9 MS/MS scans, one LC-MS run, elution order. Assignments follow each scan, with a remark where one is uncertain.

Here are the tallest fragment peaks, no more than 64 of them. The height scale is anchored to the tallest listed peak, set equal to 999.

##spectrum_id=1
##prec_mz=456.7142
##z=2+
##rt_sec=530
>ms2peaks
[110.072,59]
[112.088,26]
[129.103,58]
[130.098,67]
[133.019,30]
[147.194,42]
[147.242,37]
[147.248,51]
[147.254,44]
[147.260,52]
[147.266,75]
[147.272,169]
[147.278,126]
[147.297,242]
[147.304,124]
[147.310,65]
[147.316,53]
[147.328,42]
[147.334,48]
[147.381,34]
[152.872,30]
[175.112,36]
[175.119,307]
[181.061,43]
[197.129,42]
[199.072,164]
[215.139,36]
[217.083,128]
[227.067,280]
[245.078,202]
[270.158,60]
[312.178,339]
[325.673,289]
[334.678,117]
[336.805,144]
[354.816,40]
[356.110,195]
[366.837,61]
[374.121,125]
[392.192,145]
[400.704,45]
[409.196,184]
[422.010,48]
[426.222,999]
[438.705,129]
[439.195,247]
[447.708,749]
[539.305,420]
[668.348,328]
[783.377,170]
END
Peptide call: EDEINHR
Conf.: very high
PTMs: none; Chemical formula: C36H57N13O15; Bond coverage: 6 of 6; Peptide ends: one end was not made by the enzyme; Order taken from the database: none
Fragment assignments: 426.222 = y(3), 447.708 = parent-H2O++, 539.305 = y(4), 312.178 = y(2), 668.348 = y(5), 175.119 = y(1), 325.673 = y(5)-H2O++, 227.067 = b(2)-H2O, 245.078 = b(2), 356.110 = b(3)-H2O, 409.196 = y(3)-NH3, 783.377 = y(6), 392.192 = y(6)++, 217.083 = a(2), 374.121 = b(3), 334.678 = y(5)++, 270.158 = y(4)++, 110.072 = imm(H), 112.088 = imm(R-NH3)

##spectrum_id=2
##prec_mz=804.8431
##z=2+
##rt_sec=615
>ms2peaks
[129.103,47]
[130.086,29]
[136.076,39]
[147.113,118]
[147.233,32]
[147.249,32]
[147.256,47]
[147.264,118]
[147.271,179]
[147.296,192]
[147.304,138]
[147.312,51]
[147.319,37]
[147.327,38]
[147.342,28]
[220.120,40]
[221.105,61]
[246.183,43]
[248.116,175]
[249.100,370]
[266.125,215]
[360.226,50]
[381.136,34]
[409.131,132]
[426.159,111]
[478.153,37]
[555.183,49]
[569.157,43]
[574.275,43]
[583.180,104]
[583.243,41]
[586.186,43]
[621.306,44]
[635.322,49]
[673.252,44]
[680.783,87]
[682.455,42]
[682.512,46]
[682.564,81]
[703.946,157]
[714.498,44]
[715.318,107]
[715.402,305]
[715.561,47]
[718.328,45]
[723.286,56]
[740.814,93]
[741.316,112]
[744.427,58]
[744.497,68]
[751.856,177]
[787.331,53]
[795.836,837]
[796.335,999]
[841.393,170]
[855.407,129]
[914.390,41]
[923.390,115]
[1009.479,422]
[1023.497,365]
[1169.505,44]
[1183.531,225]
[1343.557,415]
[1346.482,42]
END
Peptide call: QHC(cam)C(cam)PAGYTC(pam)NVK
Conf.: moderate
Fragment assignments: 796.335 = parent-NH3++, 795.836 = parent-H2O++, 1343.557 = y(11), 249.100 = b(2)-NH3, 1023.497 = y(9), 1183.531 = y(10), 266.125 = b(2), 248.116 = b(2)-H2O, 409.131 = b(3)-NH3, 855.407 = y(7), 147.113 = y(1), 741.316 = y(12)++ isotope, 426.159 = b(3), 740.814 = y(12)++, 360.226 = y(3), 555.183 = int. HC(cam)C(cam)P, 635.322 = y(5), 129.103 = y(1)-H2O, 673.252 = b(11)-H2O++, 569.157 = b(4)-NH3, 246.183 = y(2), 586.186 = b(4), 1346.482 = b(11)-NH3, 136.076 = imm(Y), 130.086 = y(1)-NH3

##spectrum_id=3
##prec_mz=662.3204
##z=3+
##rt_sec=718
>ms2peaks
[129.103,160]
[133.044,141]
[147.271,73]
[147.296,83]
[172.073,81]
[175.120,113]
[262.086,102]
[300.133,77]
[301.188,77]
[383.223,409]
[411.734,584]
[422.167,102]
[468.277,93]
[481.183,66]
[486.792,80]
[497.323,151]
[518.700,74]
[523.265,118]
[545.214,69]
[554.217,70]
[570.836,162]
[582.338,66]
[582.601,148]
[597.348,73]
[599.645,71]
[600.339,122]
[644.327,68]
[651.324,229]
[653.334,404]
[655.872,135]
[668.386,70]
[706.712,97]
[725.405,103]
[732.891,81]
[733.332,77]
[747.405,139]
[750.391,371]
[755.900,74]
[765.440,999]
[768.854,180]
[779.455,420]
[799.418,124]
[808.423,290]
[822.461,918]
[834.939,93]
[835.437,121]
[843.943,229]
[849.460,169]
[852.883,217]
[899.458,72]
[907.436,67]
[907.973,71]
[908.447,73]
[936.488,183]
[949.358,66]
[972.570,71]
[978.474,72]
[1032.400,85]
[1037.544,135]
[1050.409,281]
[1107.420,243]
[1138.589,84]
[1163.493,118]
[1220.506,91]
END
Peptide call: TC(cam)E(cam)KEEDSALPATHLAR
Conf.: very low
Close rivals: TC(cam)EKE(cam)EDSALPATHLAR, very low; TC(cam)EKEE(cam)DSALPATHLAR, very low; TC(cam)EKEED(cam)SALPATHLAR, very low
The fragments leave the site open.
Fragment assignments, assuming the first: 765.440 = y(7), 383.223 = y(7)++, 1107.420 = b(9), 133.044 = imm(C(cam)), 175.120 = y(1), 262.086 = b(2), 1220.506 = b(10), 518.700 = b(8)++, 597.348 = y(5), 668.386 = y(6), 554.217 = b(9)++, 545.214 = b(9)-H2O++, 949.358 = b(7)

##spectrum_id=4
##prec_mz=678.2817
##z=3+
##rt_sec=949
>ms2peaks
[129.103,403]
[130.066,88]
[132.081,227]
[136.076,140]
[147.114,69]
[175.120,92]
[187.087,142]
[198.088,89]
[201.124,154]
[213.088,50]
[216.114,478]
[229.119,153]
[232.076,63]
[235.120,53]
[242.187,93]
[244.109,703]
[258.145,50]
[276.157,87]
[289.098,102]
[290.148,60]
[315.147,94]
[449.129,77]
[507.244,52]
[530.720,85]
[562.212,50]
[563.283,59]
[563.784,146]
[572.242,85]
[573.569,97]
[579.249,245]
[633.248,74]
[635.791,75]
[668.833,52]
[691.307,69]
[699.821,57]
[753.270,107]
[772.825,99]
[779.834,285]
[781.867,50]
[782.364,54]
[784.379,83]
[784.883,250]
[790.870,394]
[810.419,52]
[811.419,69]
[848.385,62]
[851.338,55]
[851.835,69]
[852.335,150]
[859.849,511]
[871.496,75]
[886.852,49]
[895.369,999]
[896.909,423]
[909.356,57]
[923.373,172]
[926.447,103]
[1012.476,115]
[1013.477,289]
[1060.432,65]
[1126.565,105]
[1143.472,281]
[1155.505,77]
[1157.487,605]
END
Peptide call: GWAC(cam)C(cam)QLPHAVC(cam)C(cam)E(me)DR
Conf.: moderate
Close rivals: GWAC(cam)C(cam)QLPHAVC(cam)C(cam)ED(me)R, very low
The fragments leave the site open.
Fragment assignments, assuming the first: 895.369 = y(14)++, 244.109 = b(2), 1157.487 = y(9), 859.849 = y(13)++, 216.114 = a(2), 779.834 = y(12)++, 579.249 = y(9)++, 923.373 = y(7), 852.335 = y(6), 753.270 = y(5), 289.098 = int. C(cam)Q, 573.569 = y(13)+++, 315.147 = b(3), 175.120 = y(1), 530.720 = y(8)++, 449.129 = int. C(cam)C(cam)Q, 635.791 = y(10)++, 691.307 = y(11)-NH3++, 851.835 = y(13)-NH3++ isotope, 1060.432 = y(8), 232.076 = int. AC(cam), 290.148 = y(2), 699.821 = y(11)++, 851.338 = y(13)-NH3++, 235.120 = int. PH, 562.212 = int. C(cam)C(cam)QL, 886.852 = y(14)-NH3++

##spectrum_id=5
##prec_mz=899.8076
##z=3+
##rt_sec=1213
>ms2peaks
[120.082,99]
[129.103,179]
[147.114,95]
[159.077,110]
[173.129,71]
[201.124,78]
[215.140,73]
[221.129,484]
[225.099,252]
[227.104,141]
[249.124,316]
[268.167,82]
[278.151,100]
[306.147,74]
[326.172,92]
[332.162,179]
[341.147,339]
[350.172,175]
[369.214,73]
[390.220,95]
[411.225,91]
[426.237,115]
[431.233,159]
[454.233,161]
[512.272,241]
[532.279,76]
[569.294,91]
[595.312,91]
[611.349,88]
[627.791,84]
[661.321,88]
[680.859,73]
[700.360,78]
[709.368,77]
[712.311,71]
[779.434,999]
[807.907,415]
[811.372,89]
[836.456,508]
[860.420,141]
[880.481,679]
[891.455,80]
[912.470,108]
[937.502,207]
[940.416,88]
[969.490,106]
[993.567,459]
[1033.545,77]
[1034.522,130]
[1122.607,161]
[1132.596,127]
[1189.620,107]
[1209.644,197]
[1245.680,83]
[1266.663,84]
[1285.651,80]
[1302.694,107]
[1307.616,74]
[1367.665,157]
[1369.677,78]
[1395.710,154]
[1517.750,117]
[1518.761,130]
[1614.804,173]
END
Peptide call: TFTVTEKPE(cam)VIDASELTPAVTTYK
Conf.: low
Close rivals: TFTVTEK(cam)PEVIDASELTPAVTTYK, very low
The fragments leave the site open.
Fragment assignments, assuming the first: 779.434 = y(7), 880.481 = y(8), 221.129 = a(2), 993.567 = y(9), 249.124 = b(2), 512.272 = y(4), 1209.644 = y(11), 332.162 = b(3)-H2O, 129.103 = y(1)-H2O, 350.172 = b(3), 1122.607 = y(10), 431.233 = b(4)-H2O, 1395.710 = y(13), 159.077 = int. AS, 1302.694 = b(11), 1189.620 = b(10), 120.082 = imm(F), 390.220 = y(7)++, 147.114 = y(1), 411.225 = y(3), 595.312 = b(10)++, 611.349 = y(5), 661.321 = b(6)-H2O, 268.167 = int. PAV, 201.124 = int. TV, 700.360 = b(12)-H2O++, 709.368 = b(12)++, 532.279 = b(5)-H2O, 369.214 = int. TPAV, 215.140 = int. LT, 173.129 = int. TV-CO

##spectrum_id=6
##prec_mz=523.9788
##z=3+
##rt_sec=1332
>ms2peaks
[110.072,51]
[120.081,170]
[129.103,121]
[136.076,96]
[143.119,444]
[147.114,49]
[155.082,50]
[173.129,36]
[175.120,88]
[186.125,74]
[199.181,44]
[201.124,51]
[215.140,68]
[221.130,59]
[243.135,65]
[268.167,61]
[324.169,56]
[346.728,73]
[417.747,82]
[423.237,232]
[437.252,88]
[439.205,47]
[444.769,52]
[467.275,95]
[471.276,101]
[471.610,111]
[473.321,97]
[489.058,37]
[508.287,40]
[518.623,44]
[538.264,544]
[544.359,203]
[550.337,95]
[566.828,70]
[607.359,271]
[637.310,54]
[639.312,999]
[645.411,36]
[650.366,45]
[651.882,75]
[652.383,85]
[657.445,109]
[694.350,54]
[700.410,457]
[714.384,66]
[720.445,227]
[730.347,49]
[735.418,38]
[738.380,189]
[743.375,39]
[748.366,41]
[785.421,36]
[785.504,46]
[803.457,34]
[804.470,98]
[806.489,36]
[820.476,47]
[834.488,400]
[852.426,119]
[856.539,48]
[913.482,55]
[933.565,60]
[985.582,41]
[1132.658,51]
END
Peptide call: (cam)-LPGIFEAQIAGLRK
Conf.: moderate
Fragment assignments: 700.410 = y(13)++, 143.119 = a(1), 544.359 = y(5), 120.081 = imm(F), 129.103 = y(1)-H2O, 657.445 = y(6), 473.321 = y(4), 467.275 = y(13)+++, 652.383 = y(12)++ isotope, 651.882 = y(12)++, 566.828 = y(10)++, 714.384 = b(6), 268.167 = b(2), 913.482 = b(8), 1132.658 = y(10), 147.114 = y(1), 856.539 = y(8), 785.504 = y(7), 985.582 = y(9), 785.421 = b(7)

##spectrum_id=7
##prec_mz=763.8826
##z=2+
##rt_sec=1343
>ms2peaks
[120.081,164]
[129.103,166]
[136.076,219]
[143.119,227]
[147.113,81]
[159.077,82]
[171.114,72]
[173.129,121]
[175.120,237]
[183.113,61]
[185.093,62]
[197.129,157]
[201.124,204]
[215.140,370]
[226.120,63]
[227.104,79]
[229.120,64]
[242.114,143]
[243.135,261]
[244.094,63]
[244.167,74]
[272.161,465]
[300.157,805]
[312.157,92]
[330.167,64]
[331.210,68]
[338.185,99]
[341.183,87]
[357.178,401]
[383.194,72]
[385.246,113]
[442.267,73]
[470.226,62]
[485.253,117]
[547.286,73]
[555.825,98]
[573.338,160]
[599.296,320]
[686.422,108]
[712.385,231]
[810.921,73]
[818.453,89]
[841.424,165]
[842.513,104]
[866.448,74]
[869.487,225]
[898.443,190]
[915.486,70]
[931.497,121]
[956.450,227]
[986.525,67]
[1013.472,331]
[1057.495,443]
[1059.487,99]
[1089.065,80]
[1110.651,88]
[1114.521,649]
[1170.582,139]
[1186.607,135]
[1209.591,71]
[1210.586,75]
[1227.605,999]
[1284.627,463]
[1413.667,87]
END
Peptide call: LE(cam)GLTDEINFYR
Conf.: low
Close rivals: (cam)-LEGLTDEINFYR, very low
The fragments leave the site open.
Fragment assignments, assuming the first: 1227.605 = y(10), 300.157 = b(2), 272.161 = a(2), 1057.495 = y(8), 357.178 = b(3), 215.140 = int. LT, 599.296 = y(4), 243.135 = int. EI, 175.120 = y(1), 712.385 = y(5), 956.450 = y(7), 143.119 = int. GL-CO, 136.076 = imm(Y), 841.424 = y(6), 120.081 = imm(F), 197.129 = int. LT-H2O, 1170.582 = y(9), 485.253 = y(3), 338.185 = y(2), 312.157 = int. LTD-H2O, 1413.667 = y(11), 1210.586 = y(10)-NH3, 171.114 = int. GL, 1209.591 = y(10)-H2O, 330.167 = int. LTD, 244.094 = int. E(cam)G

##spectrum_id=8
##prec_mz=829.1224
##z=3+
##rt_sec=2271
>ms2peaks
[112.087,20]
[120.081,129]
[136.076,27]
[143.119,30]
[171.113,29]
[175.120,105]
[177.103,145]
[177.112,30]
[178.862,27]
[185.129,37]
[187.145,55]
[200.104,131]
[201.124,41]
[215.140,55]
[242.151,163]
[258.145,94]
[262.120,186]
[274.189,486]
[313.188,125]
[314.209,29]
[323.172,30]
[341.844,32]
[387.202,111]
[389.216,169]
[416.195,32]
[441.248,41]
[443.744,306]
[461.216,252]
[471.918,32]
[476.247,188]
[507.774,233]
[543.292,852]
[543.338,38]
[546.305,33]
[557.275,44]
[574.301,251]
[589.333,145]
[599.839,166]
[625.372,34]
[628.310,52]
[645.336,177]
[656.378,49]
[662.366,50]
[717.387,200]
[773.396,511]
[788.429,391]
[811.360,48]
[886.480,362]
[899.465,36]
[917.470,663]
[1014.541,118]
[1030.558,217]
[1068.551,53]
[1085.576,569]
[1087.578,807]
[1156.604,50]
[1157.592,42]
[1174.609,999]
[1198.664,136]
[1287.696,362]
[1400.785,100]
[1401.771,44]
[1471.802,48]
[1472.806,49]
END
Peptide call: unidentified

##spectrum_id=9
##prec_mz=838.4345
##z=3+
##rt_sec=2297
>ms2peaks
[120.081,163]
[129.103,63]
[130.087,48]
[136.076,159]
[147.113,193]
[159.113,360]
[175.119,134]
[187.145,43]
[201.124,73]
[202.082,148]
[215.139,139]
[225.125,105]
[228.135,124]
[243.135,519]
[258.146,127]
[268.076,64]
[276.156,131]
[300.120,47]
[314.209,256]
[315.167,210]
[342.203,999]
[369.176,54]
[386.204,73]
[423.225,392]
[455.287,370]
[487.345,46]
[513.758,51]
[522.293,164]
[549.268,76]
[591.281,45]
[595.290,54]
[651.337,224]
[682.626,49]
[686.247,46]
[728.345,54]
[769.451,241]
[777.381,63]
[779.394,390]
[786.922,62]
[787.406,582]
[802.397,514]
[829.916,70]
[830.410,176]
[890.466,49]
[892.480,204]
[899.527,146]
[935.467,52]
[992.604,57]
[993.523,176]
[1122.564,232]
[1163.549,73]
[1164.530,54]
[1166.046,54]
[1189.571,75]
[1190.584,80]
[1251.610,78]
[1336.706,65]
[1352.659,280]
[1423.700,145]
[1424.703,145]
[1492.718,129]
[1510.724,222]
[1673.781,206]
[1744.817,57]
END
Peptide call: (fo)-TLVLSNLAYSATEETLQEVFEK
Conf.: high
PTMs: formylation on the N-terminus; Chemical formula: C112H177N25O40; Bond coverage: 18 of 21; Order taken from the database: T1-L2, S5-L7
Fragment assignments: 342.203 = b(3), 243.135 = b(2), 423.225 = y(3), 779.394 = y(6), 455.287 = b(4), 1352.659 = y(11), 314.209 = a(3), 769.451 = b(7), 1122.564 = y(9), 651.337 = y(5), 1510.724 = y(13), 315.167 = int. LSN, 1673.781 = y(14), 892.480 = y(7), 147.113 = y(1), 993.523 = y(8), 522.293 = y(4), 120.081 = imm(F), 136.076 = imm(Y), 202.082 = int. SN, 1424.703 = y(12) isotope, 1423.700 = y(12), 215.139 = a(2), 276.156 = y(2), 1492.718 = y(13)-H2O, 258.146 = y(2)-H2O, 228.135 = int. NL, 225.125 = b(2)-H2O, 1251.610 = y(10), 201.124 = int. LS, 386.204 = int. SNLA, 129.103 = y(1)-H2O, 1744.817 = y(15), 130.087 = y(1)-NH3

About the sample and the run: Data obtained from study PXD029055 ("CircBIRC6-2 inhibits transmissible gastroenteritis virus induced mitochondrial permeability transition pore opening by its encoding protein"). Sample species: Sus scrofa domesticus. Porcine IPEC-J2 cells overexpressing Flag-tagged BIRC6-236aa were infected with the virus. Lysates were immunoprecipitated with anti-Flag or control IgG in two replicates to identify interacting proteins, and one run analysed BIRC6-236aa peptides. IPEC-J2 cells transfected with Flag-BIRC6-236aa for 48 h, then infected with TGEV at 1 MOI for 12 h. Lysates immunoprecipitated with anti-Flag or IgG on protein A/G agarose, run on SDS-PAGE, trypsin digested, nanoLC-MS/MS on Orbitrap (DDA). Sample details: strain: IPEC-J2; material: cells; genotype: overexpression of Flag-BIRC6-236aa; treatment: TGEV infection; dose: 1 MOI; time: 12 h after infection; extract: anti-Flag immunoprecipitate. The digestion used trypsin. Instrument = Orbitrap Fusion Lumos; fragmentation = HCD.